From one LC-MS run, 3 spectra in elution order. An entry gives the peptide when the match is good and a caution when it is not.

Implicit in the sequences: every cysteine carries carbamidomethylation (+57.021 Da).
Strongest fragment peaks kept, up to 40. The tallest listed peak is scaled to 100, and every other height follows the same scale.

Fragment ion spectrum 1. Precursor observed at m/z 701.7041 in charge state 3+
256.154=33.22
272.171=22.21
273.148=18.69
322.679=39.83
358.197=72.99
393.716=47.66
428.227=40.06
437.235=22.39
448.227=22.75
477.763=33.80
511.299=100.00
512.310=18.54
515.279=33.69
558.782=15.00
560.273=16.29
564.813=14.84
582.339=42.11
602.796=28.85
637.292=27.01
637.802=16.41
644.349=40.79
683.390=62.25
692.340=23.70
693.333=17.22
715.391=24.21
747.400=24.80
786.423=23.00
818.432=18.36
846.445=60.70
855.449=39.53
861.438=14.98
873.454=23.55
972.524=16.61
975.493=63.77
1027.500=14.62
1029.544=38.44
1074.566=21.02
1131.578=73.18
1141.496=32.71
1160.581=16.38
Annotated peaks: y2+ +PR 272.171, y5+ +PAA 511.299, y5++ 256.154, y6+ +A 582.339, y7+ +T 683.390, y8+ +Y 846.445, y9+ +E 975.493, y10+ +V 1074.566, y11+ +G 1131.578, b5+ 448.227, b6++ +P 273.148, b7+ +V 644.349, b7++ 322.679, b8+ +A 715.391, b8++ 358.197, b9+ +A 786.423, b9++ 393.716, b10+ +S 873.454, b10++ 437.235, b11+ +V 972.524, b12+ +G 1029.544, b12++ 515.279, b13++ +V 564.813, b10-H2O+ 855.449, b10-H2O++ 428.227, b11-H2O++ 477.763
Hits:
#1 HAAPAPVAASVGVEYTAPAAPR, probability 0.99

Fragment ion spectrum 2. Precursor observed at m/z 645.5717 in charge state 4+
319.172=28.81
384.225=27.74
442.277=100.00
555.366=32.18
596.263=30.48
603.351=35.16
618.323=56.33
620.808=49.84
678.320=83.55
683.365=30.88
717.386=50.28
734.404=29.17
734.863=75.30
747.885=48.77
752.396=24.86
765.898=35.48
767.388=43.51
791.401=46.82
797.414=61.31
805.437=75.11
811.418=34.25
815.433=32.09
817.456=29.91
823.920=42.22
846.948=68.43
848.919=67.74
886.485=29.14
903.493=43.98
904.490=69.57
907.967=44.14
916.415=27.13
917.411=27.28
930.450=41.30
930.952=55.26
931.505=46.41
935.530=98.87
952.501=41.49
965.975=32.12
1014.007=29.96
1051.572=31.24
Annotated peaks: y8++ 620.808, y9++ +D 678.320, y10++ +I 734.863, y11++ +L 791.401, y12++ +D 848.919, y13++ +Y 930.450, y14++ +A 965.975, y13++ isotope 930.952
Hits:
#1 TGGATFLAYDLIDK(bio)APEERER at M+1, probability 0.40

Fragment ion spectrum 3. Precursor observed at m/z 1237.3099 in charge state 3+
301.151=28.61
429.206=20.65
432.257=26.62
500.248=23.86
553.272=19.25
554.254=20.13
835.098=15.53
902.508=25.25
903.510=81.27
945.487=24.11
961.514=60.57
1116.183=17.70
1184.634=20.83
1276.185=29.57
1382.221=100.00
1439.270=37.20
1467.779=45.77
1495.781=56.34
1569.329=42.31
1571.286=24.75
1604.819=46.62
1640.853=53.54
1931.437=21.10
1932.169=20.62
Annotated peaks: y4+ 432.257, y9+ 961.514, y26++ 1276.185, y28++ +PD 1382.221, y31++ +GGL 1495.781, y32++ +F 1569.329, y33++ +A 1604.819, b3+ +TQA 301.151, b4+ +Q 429.206, b5+ +A 500.248, b10+ 945.487, b6-H2O+ 553.272, b6-NH3+ 554.254
Hits:
#1 TQAQAAFGGLPDAIIACVGGGSNAIGVLHPFIGDASVR at M+2, probability 0.60

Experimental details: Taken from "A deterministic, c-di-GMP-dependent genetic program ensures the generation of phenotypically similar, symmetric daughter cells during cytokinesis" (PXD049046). Organism: Myxococcus xanthus. Sample conditions: material: cells; treatment: biotin 100 µM and cephalexin 35 µg/ml; time: 4 h; medium: 1% CTT liquid medium; extract: streptavidin enrichment of biotinylated proteins, on-bead tryptic digest. Enzyme used for proteolysis: trypsin. The instrument in this experiment was Orbitrap Exploris 480; ions were fragmented by HCD.